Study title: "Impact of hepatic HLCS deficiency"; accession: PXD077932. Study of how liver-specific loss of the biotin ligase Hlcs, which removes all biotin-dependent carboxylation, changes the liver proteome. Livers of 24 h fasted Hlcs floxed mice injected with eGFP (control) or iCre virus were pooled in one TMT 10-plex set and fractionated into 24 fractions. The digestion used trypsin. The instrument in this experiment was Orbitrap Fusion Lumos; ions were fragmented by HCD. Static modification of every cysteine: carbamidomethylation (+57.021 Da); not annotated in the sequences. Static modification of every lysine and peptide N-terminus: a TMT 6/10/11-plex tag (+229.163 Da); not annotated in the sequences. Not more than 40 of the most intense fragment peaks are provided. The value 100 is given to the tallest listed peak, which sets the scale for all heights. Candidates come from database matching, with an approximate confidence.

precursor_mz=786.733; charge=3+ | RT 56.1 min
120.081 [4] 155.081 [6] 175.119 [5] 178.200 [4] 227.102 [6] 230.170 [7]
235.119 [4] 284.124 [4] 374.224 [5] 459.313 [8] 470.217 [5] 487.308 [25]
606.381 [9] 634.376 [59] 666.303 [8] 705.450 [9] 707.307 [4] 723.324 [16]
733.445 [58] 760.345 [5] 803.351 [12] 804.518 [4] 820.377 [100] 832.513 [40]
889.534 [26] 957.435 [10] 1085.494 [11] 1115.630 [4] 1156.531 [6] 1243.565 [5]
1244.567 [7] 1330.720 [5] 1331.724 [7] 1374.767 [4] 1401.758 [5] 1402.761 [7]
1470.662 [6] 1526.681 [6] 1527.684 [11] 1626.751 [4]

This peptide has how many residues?
A total of 21 residues.

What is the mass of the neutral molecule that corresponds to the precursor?
(m/z − 1.00728) × 3 = 2357.177 Da.

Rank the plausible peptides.
SGLFVVGPESAGAHPGPACYR (confidence 0.99)

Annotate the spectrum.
{"120.081": "imm. F", "155.081": "int(GP)", "175.119": "y(1)", "227.102": "int(PE)", "230.170": "intact tag", "235.119": "int(HP)", "284.124": "int(GPE)", "374.224": "b(2)", "459.313": "a(3)", "487.308": "b(3)", "606.381": "a(4)", "634.376": "b(4)", "666.303": "y(5)", "705.450": "a(5)", "723.324": "y(6)", "733.445": "b(5)", "803.351": "y(7)-NH3", "804.518": "a(6)", "820.377": "y(7)", "832.513": "b(6)", "889.534": "b(7)", "957.435": "y(8)", "1085.494": "y(10)", "1115.630": "b(9)", "1156.531": "y(11)", "1243.565": "y(12)", "1244.567": "y(12) isotope", "1330.720": "b(12)", "1331.724": "b(12) isotope", "1401.758": "b(13)", "1402.761": "b(13) isotope", "1526.681": "y(15)", "1527.684": "y(15) isotope"}

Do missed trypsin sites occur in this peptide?
No missed sites.